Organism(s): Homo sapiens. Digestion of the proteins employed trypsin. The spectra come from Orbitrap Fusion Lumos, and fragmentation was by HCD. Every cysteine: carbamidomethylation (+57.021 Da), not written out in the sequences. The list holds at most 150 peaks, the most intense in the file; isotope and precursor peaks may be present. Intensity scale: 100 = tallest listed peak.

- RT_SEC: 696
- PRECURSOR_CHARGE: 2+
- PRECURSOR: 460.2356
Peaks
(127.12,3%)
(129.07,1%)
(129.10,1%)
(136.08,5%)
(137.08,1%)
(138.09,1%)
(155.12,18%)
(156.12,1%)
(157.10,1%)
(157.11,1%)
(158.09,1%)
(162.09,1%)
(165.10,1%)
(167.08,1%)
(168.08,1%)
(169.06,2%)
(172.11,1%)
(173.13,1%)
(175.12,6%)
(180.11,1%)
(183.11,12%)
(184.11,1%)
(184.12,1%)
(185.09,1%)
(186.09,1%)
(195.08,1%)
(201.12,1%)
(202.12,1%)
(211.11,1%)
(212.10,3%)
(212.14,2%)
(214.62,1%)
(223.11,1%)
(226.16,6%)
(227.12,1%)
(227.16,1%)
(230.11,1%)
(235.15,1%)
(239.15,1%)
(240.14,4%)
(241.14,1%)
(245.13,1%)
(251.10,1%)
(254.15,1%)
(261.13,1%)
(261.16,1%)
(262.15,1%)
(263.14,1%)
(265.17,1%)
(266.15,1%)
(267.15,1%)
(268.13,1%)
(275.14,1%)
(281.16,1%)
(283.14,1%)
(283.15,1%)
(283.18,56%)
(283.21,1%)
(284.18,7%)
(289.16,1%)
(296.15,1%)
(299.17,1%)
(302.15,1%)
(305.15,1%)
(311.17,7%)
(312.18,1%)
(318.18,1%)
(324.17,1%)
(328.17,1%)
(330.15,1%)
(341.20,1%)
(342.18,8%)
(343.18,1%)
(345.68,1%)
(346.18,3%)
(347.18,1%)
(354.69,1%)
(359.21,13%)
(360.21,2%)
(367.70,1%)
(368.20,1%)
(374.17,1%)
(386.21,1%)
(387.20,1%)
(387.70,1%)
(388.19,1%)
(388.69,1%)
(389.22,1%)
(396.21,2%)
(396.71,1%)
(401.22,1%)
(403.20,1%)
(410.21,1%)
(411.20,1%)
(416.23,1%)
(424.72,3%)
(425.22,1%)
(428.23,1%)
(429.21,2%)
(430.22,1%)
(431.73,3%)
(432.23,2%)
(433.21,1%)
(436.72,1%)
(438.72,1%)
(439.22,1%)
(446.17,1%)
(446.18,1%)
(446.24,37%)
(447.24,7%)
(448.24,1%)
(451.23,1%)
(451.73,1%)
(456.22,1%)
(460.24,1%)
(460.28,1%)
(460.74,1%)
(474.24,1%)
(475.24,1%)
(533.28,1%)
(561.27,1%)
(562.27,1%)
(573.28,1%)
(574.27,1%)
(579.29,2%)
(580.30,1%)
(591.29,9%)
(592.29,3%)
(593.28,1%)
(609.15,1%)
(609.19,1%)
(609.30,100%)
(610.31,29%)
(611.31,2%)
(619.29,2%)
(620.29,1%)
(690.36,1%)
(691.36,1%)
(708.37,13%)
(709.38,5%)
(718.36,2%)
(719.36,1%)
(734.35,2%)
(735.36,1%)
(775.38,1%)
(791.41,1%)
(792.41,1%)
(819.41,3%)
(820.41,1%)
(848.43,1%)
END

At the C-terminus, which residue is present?
Arginine (R)

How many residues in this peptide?
8 residues long.

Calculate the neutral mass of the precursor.
First m/z − 1.00728, then × 2: 918.457 Da.

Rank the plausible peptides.
  VPNYSPSR - fairly confident, 95%

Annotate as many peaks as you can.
{"136.08": "Imm-Y", "137.08": "Imm-Y 13C", "157.10": "int SP-CO", "157.11": "y1-H2O+", "158.09": "y1-NH3+", "167.08": "int SP-H2O", "175.12": "y1+", "184.11": "int PN-CO", "185.09": "int SP", "212.10": "int PN", "214.62": "y4-H2O++", "223.11": "int YS-CO", "245.13": "y2-NH3+", "251.10": "int YS", "262.15": "y2+", "283.18": "a3+", "284.18": "a3+ 13C", "296.15": "y5-H2O++", "305.15": "y5++", "311.17": "b3+", "312.18": "b3+ 13C", "341.20": "y3-H2O+", "342.18": "y3-NH3+", "343.18": "y3-NH3+ 13C", "359.21": "y3+", "360.21": "y3+ 13C", "428.23": "y4-H2O+", "429.21": "y4-NH3+", "430.22": "y4-NH3+ 13C", "446.24": "y4+", "447.24": "y4+ 13C", "448.24": "y4+ 13C2", "451.23": "prec-H2O++", "451.73": "prec-NH3++", "456.22": "b4-H2O+", "460.24": "prec++", "460.74": "prec++ 13C", "474.24": "b4+", "475.24": "b4+ 13C", "533.28": "a5+", "561.27": "b5+", "562.27": "b5+ 13C", "591.29": "y5-H2O+", "592.29": "y5-H2O+ 13C", "609.30": "y5+", "610.31": "y5+ 13C", "611.31": "y5+ 13C2"}